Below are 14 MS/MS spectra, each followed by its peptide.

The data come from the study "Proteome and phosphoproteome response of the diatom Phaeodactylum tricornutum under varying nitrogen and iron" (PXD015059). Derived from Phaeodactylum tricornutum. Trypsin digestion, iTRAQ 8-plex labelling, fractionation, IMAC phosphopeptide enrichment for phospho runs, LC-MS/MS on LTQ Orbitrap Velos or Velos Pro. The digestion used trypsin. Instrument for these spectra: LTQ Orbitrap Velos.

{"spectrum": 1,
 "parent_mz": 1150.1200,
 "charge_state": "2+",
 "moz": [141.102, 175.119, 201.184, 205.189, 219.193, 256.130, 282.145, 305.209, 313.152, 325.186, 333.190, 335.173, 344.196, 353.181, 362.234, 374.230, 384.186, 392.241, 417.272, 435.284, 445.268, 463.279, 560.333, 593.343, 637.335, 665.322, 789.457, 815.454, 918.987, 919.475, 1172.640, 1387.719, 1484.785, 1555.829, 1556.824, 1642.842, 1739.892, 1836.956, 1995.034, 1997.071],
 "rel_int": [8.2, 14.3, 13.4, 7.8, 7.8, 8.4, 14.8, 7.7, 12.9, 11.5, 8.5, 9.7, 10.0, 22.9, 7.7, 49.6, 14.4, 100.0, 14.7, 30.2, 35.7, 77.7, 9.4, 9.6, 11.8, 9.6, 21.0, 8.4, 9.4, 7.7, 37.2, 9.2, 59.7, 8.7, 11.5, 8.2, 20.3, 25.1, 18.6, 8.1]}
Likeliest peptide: (itraq8)-SAPPSAPSGAPASQPVFLGTR
Probability correct: 0.99
Fragment assignments: 175.119 [y1], 333.190 [y3], 593.343 [y5], 789.457 [y7], 1172.640 [y11], 1387.719 [y14], 1484.785 [y15], 1555.829 [y16], 1642.842 [y17], 1739.892 [y18], 1836.956 [y19], 918.987 [y19(2+)], 392.241 [b1], 463.279 [b2], 560.333 [b3], 815.454 [b6], 445.268 [b2-H2O], 435.284 [a2], 256.130 [internal PSA], 282.145 [internal PPS], 313.152 [internal SQP], 325.186 [internal QPV], 344.196 [internal PVF], 353.181 [internal APPS], 384.186 [internal PASQ], 1556.824 [y16 isotope]

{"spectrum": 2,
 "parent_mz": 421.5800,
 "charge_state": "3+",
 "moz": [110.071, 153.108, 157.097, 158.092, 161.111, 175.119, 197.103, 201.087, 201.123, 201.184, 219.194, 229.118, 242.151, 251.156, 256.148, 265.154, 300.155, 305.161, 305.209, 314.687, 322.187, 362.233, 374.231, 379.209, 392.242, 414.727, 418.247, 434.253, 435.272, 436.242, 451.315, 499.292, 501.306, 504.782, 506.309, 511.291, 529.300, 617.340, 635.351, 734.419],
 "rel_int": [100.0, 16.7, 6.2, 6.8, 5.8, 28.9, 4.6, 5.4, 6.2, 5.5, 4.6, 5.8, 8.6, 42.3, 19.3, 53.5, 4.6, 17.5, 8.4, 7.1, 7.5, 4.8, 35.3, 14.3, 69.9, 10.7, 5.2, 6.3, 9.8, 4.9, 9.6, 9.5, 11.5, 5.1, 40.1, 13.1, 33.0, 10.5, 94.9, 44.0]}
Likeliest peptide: (itraq8)-SHVEALFR
Probability correct: 0.90
Fragment assignments: 175.119 [y1], 322.187 [y2], 435.272 [y3], 506.309 [y4], 635.351 [y5], 734.419 [y6], 436.242 [y7(2+)], 392.242 [b1], 529.300 [b2], 265.154 [b2(2+)], 314.687 [b3(2+)], 379.209 [b4(2+)], 414.727 [b5(2+)], 158.092 [y1-NH3], 305.161 [y2-NH3], 418.247 [y3-NH3], 617.340 [y5-H2O], 511.291 [b2-H2O], 256.148 [b2-H2O(2+)], 501.306 [a2], 201.087 [internal EA], 201.123 [internal VE-CO], 229.118 [internal VE], 300.155 [internal VEA], 110.071 [imm H]

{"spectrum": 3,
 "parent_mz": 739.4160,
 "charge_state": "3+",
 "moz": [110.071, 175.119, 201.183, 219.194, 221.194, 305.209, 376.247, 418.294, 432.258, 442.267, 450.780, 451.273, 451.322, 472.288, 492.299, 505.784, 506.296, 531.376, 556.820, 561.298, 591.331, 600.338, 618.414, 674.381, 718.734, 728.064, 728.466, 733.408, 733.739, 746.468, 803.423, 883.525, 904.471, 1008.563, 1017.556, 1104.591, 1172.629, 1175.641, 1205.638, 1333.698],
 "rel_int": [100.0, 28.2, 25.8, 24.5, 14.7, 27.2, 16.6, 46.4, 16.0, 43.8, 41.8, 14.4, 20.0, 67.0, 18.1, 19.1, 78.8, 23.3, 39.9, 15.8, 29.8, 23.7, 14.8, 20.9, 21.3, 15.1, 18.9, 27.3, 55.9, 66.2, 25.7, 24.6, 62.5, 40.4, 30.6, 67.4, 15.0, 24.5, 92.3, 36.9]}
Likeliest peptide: (itraq8)-ILSQHQTSLTELETVGR
Probability correct: 0.99
Fragment assignments: 175.119 [y1], 432.258 [y4], 561.298 [y5], 674.381 [y6], 803.423 [y7], 904.471 [y8], 1017.556 [y9], 1104.591 [y10], 1205.638 [y11], 1333.698 [y12], 418.294 [b1], 531.376 [b2], 618.414 [b3], 746.468 [b4], 883.525 [b5], 442.267 [b5(2+)], 506.296 [b6(2+)], 556.820 [b7(2+)], 600.338 [b8(2+)], 728.466 [b4-H2O], 591.331 [b8-H2O(2+)], 733.408 [precursor-H2O(3+)], 733.739 [precursor-NH3(3+)], 110.071 [imm H], 305.209 [whole tag]

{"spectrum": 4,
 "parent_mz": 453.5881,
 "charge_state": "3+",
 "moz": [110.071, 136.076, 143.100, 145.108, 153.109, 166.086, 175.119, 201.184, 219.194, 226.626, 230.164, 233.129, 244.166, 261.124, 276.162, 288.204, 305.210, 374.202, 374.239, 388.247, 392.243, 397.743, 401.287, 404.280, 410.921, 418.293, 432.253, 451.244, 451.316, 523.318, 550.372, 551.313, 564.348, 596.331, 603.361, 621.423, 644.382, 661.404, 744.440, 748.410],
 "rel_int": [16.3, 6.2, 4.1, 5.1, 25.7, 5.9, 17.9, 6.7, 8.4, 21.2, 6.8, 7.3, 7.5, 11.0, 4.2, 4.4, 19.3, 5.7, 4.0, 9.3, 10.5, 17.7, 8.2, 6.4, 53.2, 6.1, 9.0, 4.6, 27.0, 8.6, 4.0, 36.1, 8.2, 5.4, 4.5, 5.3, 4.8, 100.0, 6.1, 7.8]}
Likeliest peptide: (itraq8)-M(ox)VM(ox)PYLIR
Probability correct: 0.99
Fragment assignments: 175.119 [y1], 288.204 [y2], 401.287 [y3], 564.348 [y4], 661.404 [y5], 551.313 [b2], 644.382 [y5-NH3], 744.440 [y6-CH4SO], 523.318 [a2], 432.253 [precursor-CH4SO(3+)], 136.076 [imm Y], 305.210 [whole tag]

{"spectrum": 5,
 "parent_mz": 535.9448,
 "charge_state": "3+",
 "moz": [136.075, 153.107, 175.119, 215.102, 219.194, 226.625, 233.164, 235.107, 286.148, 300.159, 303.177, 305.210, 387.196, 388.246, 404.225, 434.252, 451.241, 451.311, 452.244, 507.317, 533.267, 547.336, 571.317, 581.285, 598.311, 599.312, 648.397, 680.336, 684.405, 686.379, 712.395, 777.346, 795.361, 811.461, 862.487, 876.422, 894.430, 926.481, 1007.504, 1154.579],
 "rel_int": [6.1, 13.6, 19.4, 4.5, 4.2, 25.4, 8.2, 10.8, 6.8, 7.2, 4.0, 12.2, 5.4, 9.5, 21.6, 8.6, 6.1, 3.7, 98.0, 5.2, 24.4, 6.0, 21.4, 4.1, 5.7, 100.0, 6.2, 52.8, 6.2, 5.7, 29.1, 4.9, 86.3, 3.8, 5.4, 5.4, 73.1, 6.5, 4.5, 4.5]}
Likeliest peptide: (itraq8)-M(ox)FLVDFETQR
Probability correct: 0.99
Fragment assignments: 175.119 [y1], 303.177 [y2], 404.225 [y3], 533.267 [y4], 680.336 [y5], 795.361 [y6], 894.430 [y7], 1007.504 [y8], 1154.579 [y9], 452.244 [b1], 599.312 [b2], 712.395 [b3], 811.461 [b4], 926.481 [b5], 286.148 [y2-NH3], 387.196 [y3-NH3], 777.346 [y6-H2O], 876.422 [y7-H2O], 648.397 [b3-CH4SO], 571.317 [a2], 684.405 [a3], 215.102 [internal VD], 305.210 [whole tag]

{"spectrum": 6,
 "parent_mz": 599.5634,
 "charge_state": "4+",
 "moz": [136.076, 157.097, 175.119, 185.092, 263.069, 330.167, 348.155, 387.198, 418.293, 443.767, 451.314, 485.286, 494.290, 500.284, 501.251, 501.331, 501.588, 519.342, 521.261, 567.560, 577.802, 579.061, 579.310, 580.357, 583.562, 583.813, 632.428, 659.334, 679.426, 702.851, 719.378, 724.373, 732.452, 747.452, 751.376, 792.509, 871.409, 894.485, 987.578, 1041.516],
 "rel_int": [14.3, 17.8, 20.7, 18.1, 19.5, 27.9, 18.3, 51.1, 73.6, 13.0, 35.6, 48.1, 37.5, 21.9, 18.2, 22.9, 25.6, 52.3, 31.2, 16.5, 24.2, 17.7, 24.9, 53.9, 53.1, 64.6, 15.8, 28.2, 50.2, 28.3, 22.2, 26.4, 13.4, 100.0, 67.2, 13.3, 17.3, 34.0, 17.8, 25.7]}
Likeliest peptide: (itraq8)-ITLDM(ox)PSYIAVM(ox)SHLPDR
Probability correct: 0.99
Fragment assignments: 175.119 [y1], 387.198 [y3], 500.284 [y4], 724.373 [y6], 871.409 [y7], 1041.516 [y9], 521.261 [y9(2+)], 577.802 [y10(2+)], 659.334 [y11(2+)], 702.851 [y12(2+)], 751.376 [y13(2+)], 501.251 [y13(3+)], 418.293 [b1], 519.342 [b2], 632.428 [b3], 747.452 [b4], 894.485 [b5], 719.378 [y13-CH4SO(2+)], 501.331 [b2-H2O], 583.562 [precursor-CH4SO(4+)], 157.097 [internal PS-CO], 185.092 [internal PS], 263.069 [internal DM(ox)], 330.167 [internal TLD], 348.155 [internal PSY], 136.076 [imm Y], 501.588 [y13(3+) isotope], 583.813 [precursor-CH4SO(4+) isotope]

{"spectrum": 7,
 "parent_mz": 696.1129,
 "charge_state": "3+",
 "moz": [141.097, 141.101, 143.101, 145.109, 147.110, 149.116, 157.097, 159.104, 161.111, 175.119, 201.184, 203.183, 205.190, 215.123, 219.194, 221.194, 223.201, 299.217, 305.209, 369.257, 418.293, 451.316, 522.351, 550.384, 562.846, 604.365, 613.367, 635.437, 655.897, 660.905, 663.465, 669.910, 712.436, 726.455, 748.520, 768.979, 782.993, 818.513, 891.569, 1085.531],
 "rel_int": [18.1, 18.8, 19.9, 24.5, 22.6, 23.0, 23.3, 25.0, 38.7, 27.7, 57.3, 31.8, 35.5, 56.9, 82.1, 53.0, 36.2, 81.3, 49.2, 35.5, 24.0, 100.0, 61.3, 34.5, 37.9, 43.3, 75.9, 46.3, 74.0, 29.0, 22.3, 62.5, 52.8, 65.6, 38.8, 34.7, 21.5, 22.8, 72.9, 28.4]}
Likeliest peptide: (itraq8)-K(itraq8)LSSTGQLLVK(itraq8)
Probability correct: 0.99
Fragment assignments: 451.316 [y1], 550.384 [y2], 663.465 [y3], 369.257 [b1(2+)], 655.897 [b7(2+)], 712.436 [b8(2+)], 768.979 [b9(2+)], 818.513 [b10(2+)], 305.209 [whole tag]

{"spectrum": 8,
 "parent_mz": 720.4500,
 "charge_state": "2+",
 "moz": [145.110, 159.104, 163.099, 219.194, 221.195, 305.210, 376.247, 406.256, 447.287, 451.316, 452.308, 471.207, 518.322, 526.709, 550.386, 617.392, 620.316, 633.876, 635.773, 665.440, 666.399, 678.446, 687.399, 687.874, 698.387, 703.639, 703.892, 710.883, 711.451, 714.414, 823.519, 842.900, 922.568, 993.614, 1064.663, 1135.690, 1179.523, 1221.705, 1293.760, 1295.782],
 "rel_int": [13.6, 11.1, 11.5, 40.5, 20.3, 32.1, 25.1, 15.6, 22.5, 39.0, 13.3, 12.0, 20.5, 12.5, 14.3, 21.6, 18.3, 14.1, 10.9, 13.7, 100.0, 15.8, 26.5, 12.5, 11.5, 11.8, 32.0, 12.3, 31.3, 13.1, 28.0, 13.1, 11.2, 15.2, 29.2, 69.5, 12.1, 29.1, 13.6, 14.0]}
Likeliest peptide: (itraq8)-AAAVSALTK(itraq8)
Probability correct: 0.99
Fragment assignments: 451.316 [y1], 665.440 [y3], 823.519 [y5], 993.614 [y7], 1064.663 [y8], 376.247 [b1], 447.287 [b2], 518.322 [b3], 617.392 [b4], 711.451 [precursor-H2O(2+)], 305.210 [whole tag]

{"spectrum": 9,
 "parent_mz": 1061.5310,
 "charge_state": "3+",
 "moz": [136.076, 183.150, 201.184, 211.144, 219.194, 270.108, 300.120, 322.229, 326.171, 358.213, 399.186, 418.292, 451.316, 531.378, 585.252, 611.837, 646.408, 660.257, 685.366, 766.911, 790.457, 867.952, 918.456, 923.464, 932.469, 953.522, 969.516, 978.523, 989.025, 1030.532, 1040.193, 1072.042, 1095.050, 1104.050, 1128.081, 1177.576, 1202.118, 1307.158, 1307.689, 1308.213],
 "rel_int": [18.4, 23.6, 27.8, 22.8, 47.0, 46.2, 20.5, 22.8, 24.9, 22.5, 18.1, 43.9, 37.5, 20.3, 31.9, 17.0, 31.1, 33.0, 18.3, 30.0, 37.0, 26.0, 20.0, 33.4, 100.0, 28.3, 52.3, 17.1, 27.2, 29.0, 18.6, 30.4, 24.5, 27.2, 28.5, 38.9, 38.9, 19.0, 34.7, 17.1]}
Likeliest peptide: (itraq8)-YLRDIEQFYTTEITEM(ox)PSDVADLL
Probability correct: 0.90
Fragment assignments: 611.837 [b7(2+)], 685.366 [b8(2+)], 766.911 [b9(2+)], 867.952 [b11(2+)], 932.469 [b12(2+)], 989.025 [b13(2+)], 1104.050 [b15(2+)], 1177.576 [b16(2+)], 923.464 [b12-H2O(2+)], 1030.532 [b14-H2O(2+)], 1095.050 [b15-H2O(2+)], 1040.193 [precursor-CH4SO(3+)], 300.120 [internal PSD], 399.186 [internal PSDV], 585.252 [internal PSDVAD], 136.076 [imm Y]

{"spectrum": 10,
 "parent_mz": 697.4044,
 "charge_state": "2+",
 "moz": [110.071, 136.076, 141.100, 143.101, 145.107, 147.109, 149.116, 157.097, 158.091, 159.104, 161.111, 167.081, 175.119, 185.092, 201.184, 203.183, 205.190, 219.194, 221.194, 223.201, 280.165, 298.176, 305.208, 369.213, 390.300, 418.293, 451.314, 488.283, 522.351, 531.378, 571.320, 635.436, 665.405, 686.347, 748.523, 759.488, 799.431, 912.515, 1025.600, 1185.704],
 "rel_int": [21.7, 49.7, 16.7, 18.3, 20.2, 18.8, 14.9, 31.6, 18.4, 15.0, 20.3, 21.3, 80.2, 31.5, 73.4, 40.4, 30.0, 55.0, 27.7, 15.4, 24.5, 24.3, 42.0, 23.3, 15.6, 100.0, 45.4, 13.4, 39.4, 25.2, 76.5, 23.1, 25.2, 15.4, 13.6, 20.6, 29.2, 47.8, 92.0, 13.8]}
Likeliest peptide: (itraq8)-LILDM(ox)LAER
Probability correct: 0.99
Fragment assignments: 175.119 [y1], 488.283 [y4], 418.293 [b1], 531.378 [b2], 759.488 [b4], 158.091 [y1-NH3], 571.320 [y5-CH4SO], 686.347 [y6-CH4SO], 799.431 [y7-CH4SO], 912.515 [y8-CH4SO], 390.300 [a1], 665.405 [precursor-CH4SO(2+)]

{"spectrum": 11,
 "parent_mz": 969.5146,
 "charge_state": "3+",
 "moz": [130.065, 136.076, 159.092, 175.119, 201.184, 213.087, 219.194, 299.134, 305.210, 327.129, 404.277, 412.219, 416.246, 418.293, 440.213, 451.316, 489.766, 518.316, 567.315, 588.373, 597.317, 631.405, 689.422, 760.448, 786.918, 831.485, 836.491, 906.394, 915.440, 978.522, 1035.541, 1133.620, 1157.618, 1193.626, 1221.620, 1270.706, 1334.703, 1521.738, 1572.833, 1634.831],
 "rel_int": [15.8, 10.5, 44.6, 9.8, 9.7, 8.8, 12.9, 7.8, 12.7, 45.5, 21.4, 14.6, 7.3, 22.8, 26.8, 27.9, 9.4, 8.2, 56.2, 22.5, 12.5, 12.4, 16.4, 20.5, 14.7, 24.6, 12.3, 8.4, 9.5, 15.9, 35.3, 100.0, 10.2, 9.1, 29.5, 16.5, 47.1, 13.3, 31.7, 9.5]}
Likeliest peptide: (itraq8)-VNLEAM(ox)GWLPDNLPAEFTHK(itraq8)
Probability correct: 0.99
Fragment assignments: 451.316 [y1], 588.373 [y2], 689.422 [y3], 836.491 [y4], 1133.620 [y7], 567.315 [y7(2+)], 1572.833 [y11], 786.918 [y11(2+)], 404.277 [b1], 631.405 [b3], 760.448 [b4], 831.485 [b5], 978.522 [b6], 1035.541 [b7], 1221.620 [b8], 1334.703 [b9], 1157.618 [b8-CH4SO], 1270.706 [b9-CH4SO], 1193.626 [a8], 213.087 [internal PD], 327.129 [internal PDN], 440.213 [internal LPDN], 159.092 [imm W], 305.210 [whole tag]

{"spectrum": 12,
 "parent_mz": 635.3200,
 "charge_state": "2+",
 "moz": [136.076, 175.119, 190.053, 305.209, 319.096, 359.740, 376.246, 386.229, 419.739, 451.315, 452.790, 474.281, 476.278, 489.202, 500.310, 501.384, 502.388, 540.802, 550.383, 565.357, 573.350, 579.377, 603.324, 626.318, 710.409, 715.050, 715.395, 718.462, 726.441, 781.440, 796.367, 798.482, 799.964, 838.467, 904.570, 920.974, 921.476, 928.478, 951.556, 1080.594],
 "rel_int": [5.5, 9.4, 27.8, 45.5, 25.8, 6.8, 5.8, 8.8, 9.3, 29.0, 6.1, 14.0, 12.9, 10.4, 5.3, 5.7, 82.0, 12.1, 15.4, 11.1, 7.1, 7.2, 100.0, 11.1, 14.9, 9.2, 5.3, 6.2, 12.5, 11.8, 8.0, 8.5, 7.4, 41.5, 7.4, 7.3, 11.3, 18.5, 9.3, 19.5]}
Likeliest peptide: (ac)-M(ox)ELGAHVWLR
Probability correct: 0.99
Fragment assignments: 175.119 [y1], 474.281 [y3], 573.350 [y4], 710.409 [y5], 781.440 [y6], 838.467 [y7], 419.739 [y7(2+)], 951.556 [y8], 476.278 [y8(2+)], 1080.594 [y9], 540.802 [y9(2+)], 190.053 [b1], 319.096 [b2], 489.202 [b4], 796.367 [b7], 603.324 [precursor-CH4SO(2+)], 626.318 [precursor-H2O(2+)]

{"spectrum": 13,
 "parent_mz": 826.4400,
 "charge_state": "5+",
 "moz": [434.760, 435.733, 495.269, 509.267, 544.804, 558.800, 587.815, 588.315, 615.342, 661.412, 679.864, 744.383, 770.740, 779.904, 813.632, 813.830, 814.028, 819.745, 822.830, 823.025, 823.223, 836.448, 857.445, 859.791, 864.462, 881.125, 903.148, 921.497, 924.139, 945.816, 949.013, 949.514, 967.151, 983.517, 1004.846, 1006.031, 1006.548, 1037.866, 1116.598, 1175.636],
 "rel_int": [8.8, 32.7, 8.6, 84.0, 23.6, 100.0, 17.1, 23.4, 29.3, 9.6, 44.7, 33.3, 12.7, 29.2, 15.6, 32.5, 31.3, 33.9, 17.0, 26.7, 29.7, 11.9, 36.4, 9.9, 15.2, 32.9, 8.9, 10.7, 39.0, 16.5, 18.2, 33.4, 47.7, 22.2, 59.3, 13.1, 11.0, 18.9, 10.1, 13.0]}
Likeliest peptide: (itraq8)-AIHDEFVIEEALM(ox)TTVHAM(ox)TATQAVVDSSSRK(itraq8)
Probability correct: 0.90
Fragment assignments: 434.760 [y5(2+)], 770.740 [y19(3+)], 819.745 [y20(3+)], 857.445 [y21(3+)], 881.125 [y22(3+)], 924.139 [y23(3+)], 967.151 [y24(3+)], 1004.846 [y25(3+)], 1037.866 [y26(3+)], 435.733 [b5(2+)], 509.267 [b6(2+)], 1116.598 [b7], 558.800 [b7(2+)], 615.342 [b8(2+)], 679.864 [b9(2+)], 744.383 [b10(2+)], 779.904 [b11(2+)], 836.448 [b12(2+)], 813.632 [precursor-CH4SO(5+)], 822.830 [precursor-H2O(5+)], 823.025 [precursor-NH3(5+)], 813.830 [precursor-CH4SO(5+) isotope], 814.028 [precursor-CH4SO(5+) 2nd isotope], 823.223 [precursor-NH3(5+) isotope]

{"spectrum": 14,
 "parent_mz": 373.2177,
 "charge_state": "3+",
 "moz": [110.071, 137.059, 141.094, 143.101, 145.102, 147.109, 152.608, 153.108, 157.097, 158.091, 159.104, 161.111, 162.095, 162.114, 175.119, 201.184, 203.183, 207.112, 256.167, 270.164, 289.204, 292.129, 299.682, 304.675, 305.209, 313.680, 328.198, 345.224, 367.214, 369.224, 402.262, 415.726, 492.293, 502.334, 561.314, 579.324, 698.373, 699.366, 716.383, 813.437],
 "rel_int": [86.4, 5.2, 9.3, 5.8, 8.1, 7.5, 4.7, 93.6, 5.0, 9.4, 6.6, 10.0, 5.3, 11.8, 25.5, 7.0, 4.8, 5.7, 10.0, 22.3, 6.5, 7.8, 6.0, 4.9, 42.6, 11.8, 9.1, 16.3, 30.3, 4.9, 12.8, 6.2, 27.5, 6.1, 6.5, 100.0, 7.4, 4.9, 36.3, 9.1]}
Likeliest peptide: (itraq8)-PHSFGLR
Probability correct: 0.99
Fragment assignments: 175.119 [y1], 345.224 [y3], 492.293 [y4], 579.324 [y5], 716.383 [y6], 402.262 [b1], 270.164 [b2(2+)], 313.680 [b3(2+)], 415.726 [b5(2+)], 158.091 [y1-NH3], 328.198 [y3-NH3], 561.314 [y5-H2O], 698.373 [y6-H2O], 304.675 [b3-H2O(2+)], 367.214 [precursor-H2O(3+)], 292.129 [internal SFG], 110.071 [imm H]